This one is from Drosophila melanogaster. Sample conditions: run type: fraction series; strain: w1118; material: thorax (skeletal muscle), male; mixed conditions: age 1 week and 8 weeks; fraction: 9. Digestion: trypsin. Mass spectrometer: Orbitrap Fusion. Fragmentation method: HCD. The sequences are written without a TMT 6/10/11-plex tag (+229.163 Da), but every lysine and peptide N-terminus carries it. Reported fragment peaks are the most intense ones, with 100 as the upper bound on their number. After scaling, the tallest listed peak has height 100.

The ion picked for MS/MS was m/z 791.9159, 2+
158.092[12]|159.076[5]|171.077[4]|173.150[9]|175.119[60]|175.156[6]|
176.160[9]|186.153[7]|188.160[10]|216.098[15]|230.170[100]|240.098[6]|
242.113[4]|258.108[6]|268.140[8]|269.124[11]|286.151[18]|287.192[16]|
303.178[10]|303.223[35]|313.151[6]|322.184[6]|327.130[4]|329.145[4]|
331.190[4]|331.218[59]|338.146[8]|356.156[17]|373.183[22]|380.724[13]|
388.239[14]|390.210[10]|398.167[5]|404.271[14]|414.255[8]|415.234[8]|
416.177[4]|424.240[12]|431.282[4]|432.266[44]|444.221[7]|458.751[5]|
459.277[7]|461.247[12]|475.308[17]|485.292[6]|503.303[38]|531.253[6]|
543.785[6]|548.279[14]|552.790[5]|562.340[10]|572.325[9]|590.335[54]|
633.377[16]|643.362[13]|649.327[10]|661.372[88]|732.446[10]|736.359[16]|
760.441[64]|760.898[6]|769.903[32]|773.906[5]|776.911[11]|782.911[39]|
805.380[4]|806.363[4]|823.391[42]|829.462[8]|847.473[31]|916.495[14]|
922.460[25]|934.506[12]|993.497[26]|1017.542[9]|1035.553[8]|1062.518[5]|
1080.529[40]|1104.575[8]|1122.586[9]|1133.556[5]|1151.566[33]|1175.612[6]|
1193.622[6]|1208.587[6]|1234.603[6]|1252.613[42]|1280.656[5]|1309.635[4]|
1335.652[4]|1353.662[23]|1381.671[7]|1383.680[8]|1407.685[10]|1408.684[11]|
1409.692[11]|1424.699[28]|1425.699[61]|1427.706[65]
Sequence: TTASAVSSTSASQR - confident, 99%
Mods: only the fixed ones | Chemical formula: C60[13C]4H112N19[15N]O26 | Calculated monoisotopic mass: 1581.8161 Da | Cleavages seen: 13 of 13 | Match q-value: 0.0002 | Species: Drosophila melanogaster | Stretches of unproven order: none
Assigned peaks: [(158.092, "y1-NH3"), (159.076, "int(AS)"), (175.119, "y1"), (216.098, "int(SQ)"), (230.170, "cleaved tag"), (286.151, "y2-NH3"), (303.178, "y2"), (303.223, "a1"), (331.218, "b1"), (373.183, "y3-NH3"), (390.210, "y3"), (404.271, "a2"), (414.255, "b2-H2O"), (432.266, "b2"), (444.221, "y4-NH3"), (461.247, "y4"), (475.308, "a3"), (485.292, "b3-H2O"), (503.303, "b3"), (531.253, "y5-NH3"), (548.279, "y5"), (562.340, "a4"), (572.325, "b4-H2O"), (590.335, "b4"), (633.377, "a5"), (643.362, "b5-H2O"), (649.327, "y6"), (661.372, "b5"), (732.446, "a6"), (736.359, "y7"), (760.441, "b6"), (782.911, "prec-H2O^2"), (805.380, "y8-H2O"), (806.363, "y8-NH3"), (823.391, "y8"), (829.462, "b7-H2O"), (847.473, "b7"), (916.495, "b8-H2O"), (922.460, "y9"), (934.506, "b8"), (993.497, "y10"), (1017.542, "b9-H2O"), (1035.553, "b9"), (1062.518, "y11-H2O"), (1080.529, "y11"), (1104.575, "b10-H2O"), (1122.586, "b10"), (1133.556, "y12-H2O"), (1151.566, "y12"), (1175.612, "b11-H2O"), (1193.622, "b11"), (1234.603, "y13-H2O"), (1252.613, "y13"), (1280.656, "b12")]